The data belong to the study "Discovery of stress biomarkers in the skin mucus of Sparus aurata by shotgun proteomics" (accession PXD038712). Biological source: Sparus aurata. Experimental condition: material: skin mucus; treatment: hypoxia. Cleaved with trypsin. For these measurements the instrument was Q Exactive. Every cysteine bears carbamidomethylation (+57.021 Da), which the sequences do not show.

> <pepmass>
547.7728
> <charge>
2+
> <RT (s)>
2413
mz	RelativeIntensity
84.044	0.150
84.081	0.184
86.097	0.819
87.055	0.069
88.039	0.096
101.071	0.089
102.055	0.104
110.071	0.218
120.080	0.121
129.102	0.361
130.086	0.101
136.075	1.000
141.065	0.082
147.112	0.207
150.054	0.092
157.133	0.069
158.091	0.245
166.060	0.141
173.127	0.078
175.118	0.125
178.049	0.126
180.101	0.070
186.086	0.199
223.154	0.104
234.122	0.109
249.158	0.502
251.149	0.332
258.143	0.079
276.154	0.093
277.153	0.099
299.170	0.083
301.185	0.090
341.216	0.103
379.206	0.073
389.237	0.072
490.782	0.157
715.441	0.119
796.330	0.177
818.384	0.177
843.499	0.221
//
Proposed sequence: YLNDAELEK
Chance of being right: 99%
Not ruled out: -
Modifications: none | Calculated mass: 1093.5292 Da | Share of listed intensity explained: 56% | Bond coverage: 4 of 8 | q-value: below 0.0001 | From protein: Deoxynucleoside triphosphate triphosphohydrolase SAMHD1 (SAMHD1, A0A671W7M4) | Location: 71-79 | Taxon: Sparus aurata | Precursor neutral mass: 1093.531 Da | Residues the ladder does not order: Y1-L2, N3-E6
Peak identities: 84.044 [immonium E-H2O], 84.081 [immonium K-NH3], 86.097 [immonium L/I], 87.055 [immonium N], 88.039 [immonium D], 102.055 [immonium E], 129.102 [y1-H2O], 130.086 [y1-NH3], 136.075 [immonium Y], 147.112 [y1], 249.158 [a2], 258.143 [y2-H2O], 276.154 [y2], 277.153 [b2], 389.237 [y3], 818.384 [y7]